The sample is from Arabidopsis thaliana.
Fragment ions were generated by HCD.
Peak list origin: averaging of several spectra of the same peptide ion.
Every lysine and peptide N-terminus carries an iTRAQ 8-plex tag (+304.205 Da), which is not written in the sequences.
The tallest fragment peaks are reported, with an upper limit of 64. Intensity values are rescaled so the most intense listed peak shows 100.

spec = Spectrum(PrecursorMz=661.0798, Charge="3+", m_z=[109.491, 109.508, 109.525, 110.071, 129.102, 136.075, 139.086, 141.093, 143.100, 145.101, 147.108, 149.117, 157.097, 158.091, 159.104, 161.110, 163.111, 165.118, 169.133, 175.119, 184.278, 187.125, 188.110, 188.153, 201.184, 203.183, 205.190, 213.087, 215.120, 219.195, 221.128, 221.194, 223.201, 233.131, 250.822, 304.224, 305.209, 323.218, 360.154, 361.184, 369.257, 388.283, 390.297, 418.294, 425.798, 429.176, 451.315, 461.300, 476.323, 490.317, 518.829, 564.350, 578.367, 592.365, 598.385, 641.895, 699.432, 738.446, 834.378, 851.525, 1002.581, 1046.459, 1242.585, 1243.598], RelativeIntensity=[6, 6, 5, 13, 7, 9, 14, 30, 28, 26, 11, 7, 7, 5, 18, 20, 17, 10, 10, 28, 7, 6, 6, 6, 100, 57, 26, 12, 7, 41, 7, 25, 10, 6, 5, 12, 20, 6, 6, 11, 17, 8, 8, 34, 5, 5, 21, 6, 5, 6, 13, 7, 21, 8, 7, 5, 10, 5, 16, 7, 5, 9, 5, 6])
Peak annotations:
- whole tag, 305.209
- a1, 390.297
- b1, 418.294
- b2^2+, 425.798
- y1, 451.315
- b3^2+, 490.317
- b4^2+, 518.829
- b5^2+, 592.365
- y2, 598.385
- b6^2+, 641.895
- y3, 699.432
- y6, 1002.581
Putative IDs:
#1 IKEGFVTFK, probability 90%
Calculated monoisotopic mass: 1980.2176 Da
Bond coverage: 8 of 8
From protein: Beta carbonic anhydrase 2, chloroplastic (BCA2, P42737)
Species: Arabidopsis thaliana
Order not fixed by the main ion series: none